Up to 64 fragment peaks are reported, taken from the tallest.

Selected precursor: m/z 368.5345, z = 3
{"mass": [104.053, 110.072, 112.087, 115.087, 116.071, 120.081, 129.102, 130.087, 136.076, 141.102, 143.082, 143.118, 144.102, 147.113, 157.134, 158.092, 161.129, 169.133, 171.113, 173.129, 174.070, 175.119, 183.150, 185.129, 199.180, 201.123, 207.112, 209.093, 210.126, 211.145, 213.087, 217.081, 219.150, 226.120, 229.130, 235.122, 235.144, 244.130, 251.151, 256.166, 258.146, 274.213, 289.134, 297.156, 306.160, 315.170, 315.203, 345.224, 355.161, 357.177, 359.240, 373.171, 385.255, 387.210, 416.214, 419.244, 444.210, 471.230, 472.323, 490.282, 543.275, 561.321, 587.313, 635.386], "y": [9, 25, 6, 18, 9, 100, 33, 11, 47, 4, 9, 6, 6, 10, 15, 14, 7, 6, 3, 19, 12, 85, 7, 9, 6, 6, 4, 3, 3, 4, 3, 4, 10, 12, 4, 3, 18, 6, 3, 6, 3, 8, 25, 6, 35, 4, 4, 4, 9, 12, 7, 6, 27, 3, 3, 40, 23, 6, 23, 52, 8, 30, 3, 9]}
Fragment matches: y1 +R (175.119), y2 +M (306.160), y3 +L (419.244), y3(2+) (210.126), y4 +A (490.282), y5 +A (561.321), b2 +DK (244.130), b3 +E (373.171), b4 +A (444.210), b5 +V (543.275), y1-NH3 (158.092), y2-NH3 (289.134), b2-H2O (226.120), b3-H2O (355.161), a4 (416.214), internal AAL (256.166), internal AALM (387.210), immonium M (104.053), immonium R-NH3 (112.087)
Assignment: DKEAVAALMR
Assignment confidence: 99%
Modifications: none
Formula: C46H82N14O15S
Calculated monoisotopic mass: 1102.5805 Da
Precursor mass error: +1.1 ppm
Explained intensity: 41%
Protein: 4F5 family protein (NCU01698, Q1K5H1)
Location: 35-44
Precursor neutral mass: 1102.582 Da

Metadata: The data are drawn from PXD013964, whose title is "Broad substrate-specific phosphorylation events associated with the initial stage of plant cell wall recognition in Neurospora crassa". This sample is of Neurospora crassa origin. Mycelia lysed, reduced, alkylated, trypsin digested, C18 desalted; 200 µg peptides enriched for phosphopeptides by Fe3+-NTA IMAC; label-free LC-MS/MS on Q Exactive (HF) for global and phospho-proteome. Recorded for this sample: strain: FGSC 2489; genotype: wild type; medium: Vogel's salts, pre-grown on 2% sucrose; treatment: D-galacturonic acid + L-rhamnose; dose: 1 mM each; time: 2 minute. The protease here was trypsin.